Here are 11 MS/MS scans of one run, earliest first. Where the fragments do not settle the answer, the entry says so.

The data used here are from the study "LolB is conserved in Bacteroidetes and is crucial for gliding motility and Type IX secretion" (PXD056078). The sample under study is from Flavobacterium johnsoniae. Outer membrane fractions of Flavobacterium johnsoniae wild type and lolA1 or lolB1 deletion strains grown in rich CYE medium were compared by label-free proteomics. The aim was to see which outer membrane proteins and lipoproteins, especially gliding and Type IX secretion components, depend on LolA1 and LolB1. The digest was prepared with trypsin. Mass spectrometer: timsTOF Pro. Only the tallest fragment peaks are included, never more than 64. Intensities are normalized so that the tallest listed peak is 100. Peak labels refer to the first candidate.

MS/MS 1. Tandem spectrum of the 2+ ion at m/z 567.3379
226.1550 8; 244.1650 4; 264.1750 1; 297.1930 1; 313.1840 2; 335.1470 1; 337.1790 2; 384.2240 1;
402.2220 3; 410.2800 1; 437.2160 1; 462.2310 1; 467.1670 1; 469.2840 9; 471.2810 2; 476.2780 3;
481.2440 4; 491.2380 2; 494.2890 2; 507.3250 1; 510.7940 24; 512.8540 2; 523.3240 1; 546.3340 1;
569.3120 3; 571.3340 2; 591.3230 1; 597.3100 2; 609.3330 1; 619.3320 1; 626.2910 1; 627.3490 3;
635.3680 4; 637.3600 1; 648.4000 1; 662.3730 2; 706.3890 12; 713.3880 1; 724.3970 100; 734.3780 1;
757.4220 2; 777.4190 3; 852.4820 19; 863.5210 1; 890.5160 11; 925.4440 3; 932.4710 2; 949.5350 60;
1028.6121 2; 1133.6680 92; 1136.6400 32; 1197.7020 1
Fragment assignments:
- 244.1650: y2
- 469.2840: y5
- 627.3490: y7
- 724.3970: y8
- 852.4820: y9
- 949.5350: y10
- 510.7940: y11^2
- 410.2800: b4
- 507.3250: b5
- 890.5160: b10
- 494.2890: b11^2
- 226.1550: y2-18
- 297.1930: y3-18
- 609.3330: y7-18
- 706.3890: y8-18
- 264.1750: b3-18
- 546.3340: b6-18
- 1133.6680: precursor
- 384.2240: internal KPGT
Best match: IAPKPGTPGAPK
Certainty: confident
Modifications: none | Formula: C52H88N14O14 | Matched intensity: 79% | Observed mass: 1132.661 Da

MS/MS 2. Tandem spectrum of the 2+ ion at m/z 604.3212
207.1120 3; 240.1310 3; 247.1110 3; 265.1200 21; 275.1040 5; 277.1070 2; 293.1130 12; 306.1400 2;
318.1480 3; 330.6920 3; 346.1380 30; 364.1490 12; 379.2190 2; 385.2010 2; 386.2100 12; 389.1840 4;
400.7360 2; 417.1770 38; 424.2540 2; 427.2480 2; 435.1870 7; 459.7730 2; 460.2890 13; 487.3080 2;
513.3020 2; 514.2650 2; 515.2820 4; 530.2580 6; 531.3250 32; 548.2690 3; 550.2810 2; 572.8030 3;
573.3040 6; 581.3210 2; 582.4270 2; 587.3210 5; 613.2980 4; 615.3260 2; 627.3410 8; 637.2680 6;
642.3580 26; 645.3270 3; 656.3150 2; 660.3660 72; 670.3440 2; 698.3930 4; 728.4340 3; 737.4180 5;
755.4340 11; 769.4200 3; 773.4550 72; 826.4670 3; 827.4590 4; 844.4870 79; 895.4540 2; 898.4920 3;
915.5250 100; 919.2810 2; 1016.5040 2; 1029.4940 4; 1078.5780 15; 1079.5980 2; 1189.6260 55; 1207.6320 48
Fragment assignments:
- 460.2890: y3
- 531.3250: y4
- 660.3660: y5
- 330.6920: y5^2
- 773.4550: y6
- 844.4870: y7
- 915.5250: y8
- 1078.5780: y9
- 293.1130: b2
- 364.1490: b3
- 435.1870: b4
- 548.2690: b5
- 642.3580: y5-18
- 755.4340: y6-18
- 826.4670: y7-18
- 827.4590: y7-17
- 898.4920: y8-17
- 275.1040: b2-18
- 346.1380: b3-18
- 417.1770: b4-18
- 530.2580: b5-18
- 265.1200: a2
- 1207.6320: precursor
- 514.2650: internal EAK[+57.0215]Q
Best match: EYAALEAK[+57.0215]QK
Certainty: likely
Observed mass: 1206.628 Da

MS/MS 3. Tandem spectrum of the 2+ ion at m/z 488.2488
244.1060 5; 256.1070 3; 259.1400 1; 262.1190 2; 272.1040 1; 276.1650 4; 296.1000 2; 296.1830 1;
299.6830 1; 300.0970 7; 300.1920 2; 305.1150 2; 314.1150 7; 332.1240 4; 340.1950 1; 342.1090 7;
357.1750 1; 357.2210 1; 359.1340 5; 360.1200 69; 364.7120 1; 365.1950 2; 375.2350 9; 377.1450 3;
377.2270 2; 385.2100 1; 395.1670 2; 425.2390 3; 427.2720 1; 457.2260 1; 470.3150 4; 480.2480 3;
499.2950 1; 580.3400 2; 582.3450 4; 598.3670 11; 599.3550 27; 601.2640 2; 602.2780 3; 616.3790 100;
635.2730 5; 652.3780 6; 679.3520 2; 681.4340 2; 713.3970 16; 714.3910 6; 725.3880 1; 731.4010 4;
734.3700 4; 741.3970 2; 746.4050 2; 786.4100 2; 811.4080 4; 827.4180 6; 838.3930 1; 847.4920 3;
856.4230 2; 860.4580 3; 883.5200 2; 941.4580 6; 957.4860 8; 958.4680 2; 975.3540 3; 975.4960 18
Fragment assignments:
- 276.1650: y2
- 375.2350: y3
- 616.3790: y5
- 731.4010: y6
- 360.1200: b3
- 601.2640: b5
- 259.1400: y2-17
- 357.2210: y3-18
- 470.3150: y4-18
- 598.3670: y5-18
- 599.3550: y5-17
- 299.6830: y5-18^2
- 713.3970: y6-18
- 342.1090: b3-18
- 332.1240: a3
- 975.4960: precursor
- 357.1750: internal DQL
Best match: FN[-17.0265]DQLVTR
Certainty: possible
Observed mass: 974.483 Da

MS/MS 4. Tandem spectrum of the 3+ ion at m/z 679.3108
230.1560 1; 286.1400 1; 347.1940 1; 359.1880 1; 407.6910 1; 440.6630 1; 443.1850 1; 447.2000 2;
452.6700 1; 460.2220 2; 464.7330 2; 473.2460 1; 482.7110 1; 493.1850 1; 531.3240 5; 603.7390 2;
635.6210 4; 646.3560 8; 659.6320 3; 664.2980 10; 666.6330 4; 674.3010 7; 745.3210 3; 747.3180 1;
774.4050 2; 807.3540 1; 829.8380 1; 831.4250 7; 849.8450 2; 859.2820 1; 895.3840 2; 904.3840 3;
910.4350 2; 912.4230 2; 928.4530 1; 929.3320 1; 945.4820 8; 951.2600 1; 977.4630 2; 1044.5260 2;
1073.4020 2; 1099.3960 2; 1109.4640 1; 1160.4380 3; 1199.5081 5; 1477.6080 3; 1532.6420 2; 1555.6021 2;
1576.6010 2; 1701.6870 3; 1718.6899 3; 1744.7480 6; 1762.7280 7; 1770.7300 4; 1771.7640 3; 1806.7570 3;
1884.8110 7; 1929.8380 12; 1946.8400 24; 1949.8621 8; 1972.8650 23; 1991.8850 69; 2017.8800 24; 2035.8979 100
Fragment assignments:
- 531.3240: y5
- 646.3560: y6
- 774.4050: y7
- 831.4250: y8
- 945.4820: y9
- 473.2460: y9^2
- 1044.5260: y10
- 1806.7570: y16
- 359.1880: b3
- 928.4530: y9-17
- 464.7330: y9-17^2
- 895.3840: y16-17^2
- 2035.8979: precursor
Best match: TKETTEYTVNGQDALATR with a calcium ion in place of two protons (+37.947 Da) (unlocalised)
Certainty: possible
Observed mass: 2034.911 Da

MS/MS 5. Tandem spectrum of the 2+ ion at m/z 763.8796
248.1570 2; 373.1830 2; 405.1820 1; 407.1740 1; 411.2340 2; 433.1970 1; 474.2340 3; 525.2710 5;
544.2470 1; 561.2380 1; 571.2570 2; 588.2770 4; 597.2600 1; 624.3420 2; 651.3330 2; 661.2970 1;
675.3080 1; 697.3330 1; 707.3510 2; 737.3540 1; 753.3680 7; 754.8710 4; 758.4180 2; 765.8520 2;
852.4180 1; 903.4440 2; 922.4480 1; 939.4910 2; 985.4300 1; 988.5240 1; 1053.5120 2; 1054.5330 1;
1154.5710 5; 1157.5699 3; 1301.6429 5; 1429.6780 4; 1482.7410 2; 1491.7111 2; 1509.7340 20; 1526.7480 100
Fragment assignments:
- 248.1570: y2
- 525.2710: y4
- 624.3420: y5
- 753.3680: y6
- 939.4910: y8
- 1053.5120: y9
- 1154.5710: y10
- 1301.6429: y11
- 651.3330: y11^2
- 1429.6780: y12
- 373.1830: b3
- 474.2340: b4
- 588.2770: b5
- 675.3080: b6
- 922.4480: y8-17
- 571.2570: b5-17
- 754.8710: precursor-18^2
- 1526.7480: precursor
Best match: PQFTNSVEVNYTK
Certainty: confident
Modifications: none | Formula: C68H103N17O23 | Matched intensity: 75% | Observed mass: 1525.745 Da

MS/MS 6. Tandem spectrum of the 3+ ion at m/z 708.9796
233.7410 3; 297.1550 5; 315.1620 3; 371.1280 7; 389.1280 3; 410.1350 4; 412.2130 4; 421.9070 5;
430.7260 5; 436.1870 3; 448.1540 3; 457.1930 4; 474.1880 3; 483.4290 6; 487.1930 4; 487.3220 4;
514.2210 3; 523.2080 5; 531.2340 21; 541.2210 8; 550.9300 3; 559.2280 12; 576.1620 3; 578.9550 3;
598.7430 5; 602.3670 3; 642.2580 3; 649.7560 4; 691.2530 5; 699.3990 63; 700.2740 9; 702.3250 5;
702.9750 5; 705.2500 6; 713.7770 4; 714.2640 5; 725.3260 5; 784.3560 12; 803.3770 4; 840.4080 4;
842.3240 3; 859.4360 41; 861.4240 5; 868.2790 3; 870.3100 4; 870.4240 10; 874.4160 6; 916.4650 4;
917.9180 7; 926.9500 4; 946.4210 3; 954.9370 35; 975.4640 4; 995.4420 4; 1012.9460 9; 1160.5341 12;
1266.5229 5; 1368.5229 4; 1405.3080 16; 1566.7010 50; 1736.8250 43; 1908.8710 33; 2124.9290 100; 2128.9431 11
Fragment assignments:
- 487.3220: y5
- 699.3990: y7
- 859.4360: y8
- 1160.5341: y11
- 702.3250: y13^2
- 1566.7010: y14
- 840.4080: y15^2
- 1736.8250: y16
- 1908.8710: y18
- 954.9370: y18^2
- 389.1280: b4
- 559.2280: b6
- 1266.5229: b12
- 713.7770: b13^2
- 917.9180: y17-17^2
- 946.4210: y18-17^2
- 541.2210: b6-18
- 705.2500: b13-17^2
- 702.9750: precursor-18^3
- 2124.9290: precursor
Best match: TDGDGIYDKDDAC[+57.0215]PDVAGLK
Certainty: probable
Modifications: carbamidomethylation on C13 | Formula: C88H137N23O36S | Matched intensity: 65% | Observed mass: 2123.917 Da

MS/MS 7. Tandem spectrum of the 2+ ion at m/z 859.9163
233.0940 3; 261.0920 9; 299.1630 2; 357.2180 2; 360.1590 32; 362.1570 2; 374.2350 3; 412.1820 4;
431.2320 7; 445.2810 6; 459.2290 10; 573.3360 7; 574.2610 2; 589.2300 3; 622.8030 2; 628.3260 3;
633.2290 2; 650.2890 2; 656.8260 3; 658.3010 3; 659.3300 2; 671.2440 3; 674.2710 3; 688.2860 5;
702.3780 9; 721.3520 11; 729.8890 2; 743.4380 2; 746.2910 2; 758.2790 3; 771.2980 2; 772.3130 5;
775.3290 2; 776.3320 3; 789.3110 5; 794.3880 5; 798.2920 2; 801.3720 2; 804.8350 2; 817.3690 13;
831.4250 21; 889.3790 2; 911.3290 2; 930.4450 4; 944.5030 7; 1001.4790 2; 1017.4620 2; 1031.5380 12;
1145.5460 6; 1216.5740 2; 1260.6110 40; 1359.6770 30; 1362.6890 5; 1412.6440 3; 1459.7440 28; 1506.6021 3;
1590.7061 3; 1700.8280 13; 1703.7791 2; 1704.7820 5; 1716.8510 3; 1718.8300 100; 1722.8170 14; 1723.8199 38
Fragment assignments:
- 374.2350: y3
- 445.2810: y4
- 573.3360: y5
- 702.3780: y6
- 831.4250: y7
- 944.5030: y8
- 1031.5380: y9
- 1260.6110: y11
- 1359.6770: y12
- 729.8890: y13^2
- 794.3880: y14^2
- 261.0920: b2
- 360.1590: b3
- 459.2290: b4
- 574.2610: b5
- 688.2860: b6
- 775.3290: b7
- 1017.4620: b9
- 357.2180: y3-17
- 721.3520: y13-17^2
- 233.0940: a2
- 431.2320: a4
- 1718.8300: precursor
Best match: MEVVN[+0.9840]NSIEEQANLK
Certainty: likely
Other possibilities: MEVVNN[+0.9840]SIEEQANLK (unlikely)
The site of the modification is ambiguous.
Observed mass: 1717.818 Da

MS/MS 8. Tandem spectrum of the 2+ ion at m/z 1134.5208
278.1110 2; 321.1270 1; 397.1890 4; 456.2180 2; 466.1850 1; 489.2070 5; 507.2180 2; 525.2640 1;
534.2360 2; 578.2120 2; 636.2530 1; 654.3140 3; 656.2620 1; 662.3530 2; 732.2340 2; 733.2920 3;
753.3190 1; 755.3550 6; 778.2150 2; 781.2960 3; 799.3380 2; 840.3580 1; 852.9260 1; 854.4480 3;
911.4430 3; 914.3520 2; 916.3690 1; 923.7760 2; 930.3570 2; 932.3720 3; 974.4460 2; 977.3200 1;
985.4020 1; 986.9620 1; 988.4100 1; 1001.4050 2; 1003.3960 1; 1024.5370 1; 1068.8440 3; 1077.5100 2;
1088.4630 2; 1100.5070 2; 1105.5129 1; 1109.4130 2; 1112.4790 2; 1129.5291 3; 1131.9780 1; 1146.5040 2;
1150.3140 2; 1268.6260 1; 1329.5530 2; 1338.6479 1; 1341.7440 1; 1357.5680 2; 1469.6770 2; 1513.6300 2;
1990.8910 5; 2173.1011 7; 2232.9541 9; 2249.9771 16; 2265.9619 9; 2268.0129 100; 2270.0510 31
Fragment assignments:
- 525.2640: y5
- 654.3140: y6
- 755.3550: y7
- 911.4430: y9
- 1024.5370: y10
- 1338.6479: y13
- 1469.6770: y14
- 1990.8910: y18
- 278.1110: b2
- 507.2180: b4
- 636.2530: b5
- 799.3380: b6
- 930.3570: b7
- 1001.4050: b8
- 1357.5680: b11
- 986.9620: y18-18^2
- 489.2070: b4-18
- 2268.0129: precursor
Best match: NYTQEYMADQLGVTQ[+0.9840]AGYSK
Certainty: confident
Modifications: deamidation on Q15 | Formula: C98H146N24O36S | Matched intensity: 50% | Observed mass: 2267.027 Da

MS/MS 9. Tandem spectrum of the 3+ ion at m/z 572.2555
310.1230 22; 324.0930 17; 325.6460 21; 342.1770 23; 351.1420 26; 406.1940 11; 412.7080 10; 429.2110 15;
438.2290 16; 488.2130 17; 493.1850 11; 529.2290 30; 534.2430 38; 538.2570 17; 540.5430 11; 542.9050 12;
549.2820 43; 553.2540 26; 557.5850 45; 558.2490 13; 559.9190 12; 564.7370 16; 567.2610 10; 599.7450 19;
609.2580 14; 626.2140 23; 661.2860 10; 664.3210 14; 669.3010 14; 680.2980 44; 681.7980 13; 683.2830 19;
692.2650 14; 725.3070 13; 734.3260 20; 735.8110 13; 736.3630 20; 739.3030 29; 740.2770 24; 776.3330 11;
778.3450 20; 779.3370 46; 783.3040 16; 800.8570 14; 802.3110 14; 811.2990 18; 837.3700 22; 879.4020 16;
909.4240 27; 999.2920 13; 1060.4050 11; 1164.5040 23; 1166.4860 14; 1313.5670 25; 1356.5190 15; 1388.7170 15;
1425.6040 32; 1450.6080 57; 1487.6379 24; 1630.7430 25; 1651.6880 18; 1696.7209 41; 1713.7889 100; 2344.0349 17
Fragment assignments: no ion series assigned
Best match: no peptide assigned
Observed mass: 1713.745 Da

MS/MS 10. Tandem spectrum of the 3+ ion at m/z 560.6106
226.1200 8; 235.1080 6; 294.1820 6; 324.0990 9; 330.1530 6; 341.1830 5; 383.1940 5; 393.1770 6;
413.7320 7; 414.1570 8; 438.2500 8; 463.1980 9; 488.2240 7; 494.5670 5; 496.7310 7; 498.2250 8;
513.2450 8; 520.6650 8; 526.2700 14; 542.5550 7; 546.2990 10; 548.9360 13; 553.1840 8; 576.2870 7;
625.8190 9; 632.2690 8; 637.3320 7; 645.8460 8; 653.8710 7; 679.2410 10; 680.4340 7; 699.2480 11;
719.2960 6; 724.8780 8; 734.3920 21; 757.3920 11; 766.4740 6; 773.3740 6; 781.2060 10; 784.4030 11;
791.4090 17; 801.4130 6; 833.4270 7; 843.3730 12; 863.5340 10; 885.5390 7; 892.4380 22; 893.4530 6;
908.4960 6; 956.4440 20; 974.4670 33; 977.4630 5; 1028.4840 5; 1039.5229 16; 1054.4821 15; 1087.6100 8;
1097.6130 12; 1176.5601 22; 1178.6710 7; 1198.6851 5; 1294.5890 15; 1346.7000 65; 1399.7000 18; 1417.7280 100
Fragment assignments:
- 294.1820: y2
- 546.2990: y4
- 734.3920: y6
- 791.4090: y7
- 892.4380: y8
- 1039.5229: y9
- 1176.5601: y10
- 1346.7000: y12
- 1417.7280: y13
- 1399.7000: y13-18
- 235.1080: a2
- 393.1770: internal FTGS
Best match: DFAGIHFTGSTH[+15.9949]VFK
Certainty: likely
Observed mass: 1678.810 Da

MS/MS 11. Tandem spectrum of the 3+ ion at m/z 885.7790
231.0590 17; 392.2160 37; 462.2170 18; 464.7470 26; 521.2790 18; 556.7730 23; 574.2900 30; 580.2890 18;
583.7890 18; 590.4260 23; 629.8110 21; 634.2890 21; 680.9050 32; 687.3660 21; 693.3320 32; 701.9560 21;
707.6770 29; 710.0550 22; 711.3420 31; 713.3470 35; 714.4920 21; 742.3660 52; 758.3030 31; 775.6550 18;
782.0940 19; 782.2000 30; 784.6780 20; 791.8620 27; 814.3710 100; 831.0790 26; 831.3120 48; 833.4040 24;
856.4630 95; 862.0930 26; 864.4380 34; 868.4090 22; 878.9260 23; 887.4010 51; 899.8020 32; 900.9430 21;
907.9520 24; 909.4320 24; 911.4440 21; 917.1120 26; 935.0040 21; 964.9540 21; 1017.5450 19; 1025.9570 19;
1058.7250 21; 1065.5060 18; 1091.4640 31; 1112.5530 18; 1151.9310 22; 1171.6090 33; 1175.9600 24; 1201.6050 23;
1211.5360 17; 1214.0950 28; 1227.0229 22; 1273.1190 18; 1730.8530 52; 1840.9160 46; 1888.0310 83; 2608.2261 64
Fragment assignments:
- 392.2160: y4
- 713.3470: y7
- 1112.5530: y11
- 556.7730: y11^2
- 900.9430: y19^2
- 742.3660: b7
- 1201.6050: b12
- 634.2890: y13-17^2
Best match: QTGDIINISSTAGLN[+0.9840]GNALTSAYSASK
Certainty: unlikely
Other possibilities: QTGDIINISSTAGLNGNALTSAYSASK isolated at M+1 (unlikely)
Either deamidation, or the instrument picked a heavier isotope.
Observed mass: 2654.315 Da